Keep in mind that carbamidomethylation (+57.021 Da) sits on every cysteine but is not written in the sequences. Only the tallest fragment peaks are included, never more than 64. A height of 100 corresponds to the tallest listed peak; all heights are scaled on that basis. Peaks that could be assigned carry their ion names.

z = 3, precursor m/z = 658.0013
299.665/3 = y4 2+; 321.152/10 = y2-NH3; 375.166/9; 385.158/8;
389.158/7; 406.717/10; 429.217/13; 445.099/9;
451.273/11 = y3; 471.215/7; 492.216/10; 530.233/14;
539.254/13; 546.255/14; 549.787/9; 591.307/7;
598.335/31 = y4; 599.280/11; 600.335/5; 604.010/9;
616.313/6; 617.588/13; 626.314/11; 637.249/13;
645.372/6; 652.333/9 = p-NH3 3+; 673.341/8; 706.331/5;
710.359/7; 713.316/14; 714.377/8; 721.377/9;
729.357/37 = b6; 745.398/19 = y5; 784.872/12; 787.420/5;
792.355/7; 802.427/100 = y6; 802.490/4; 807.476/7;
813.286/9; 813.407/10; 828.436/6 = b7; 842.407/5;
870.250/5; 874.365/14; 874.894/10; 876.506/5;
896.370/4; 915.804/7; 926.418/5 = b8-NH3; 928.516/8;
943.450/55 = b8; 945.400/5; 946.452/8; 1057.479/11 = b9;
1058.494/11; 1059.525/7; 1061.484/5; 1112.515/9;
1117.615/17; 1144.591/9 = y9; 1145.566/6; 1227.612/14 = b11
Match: TDRIENVDNLGFFIYR
Confidence: very strong
Runners-up: none close
Theoretical neutral mass: 1970.9850 Da
Error: -1.5 ppm
Intensity explained: 42%
Bonds covered: 8 of 15
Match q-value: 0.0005
Taxon: Mus musculus
Neutral mass: 1970.982 Da
Specificity: one end was not made by the enzyme
Order not shown by the fragments: T1-N6, I14-R16

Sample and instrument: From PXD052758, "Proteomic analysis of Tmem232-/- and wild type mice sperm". The sample originates from Mus musculus. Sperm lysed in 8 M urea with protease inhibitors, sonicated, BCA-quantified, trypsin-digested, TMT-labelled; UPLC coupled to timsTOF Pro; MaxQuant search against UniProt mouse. For digestion, trypsin was used. Tandem mass spectra were obtained on timsTOF Pro. Fragments with a clear isotope pattern were recalculated as singly charged ions.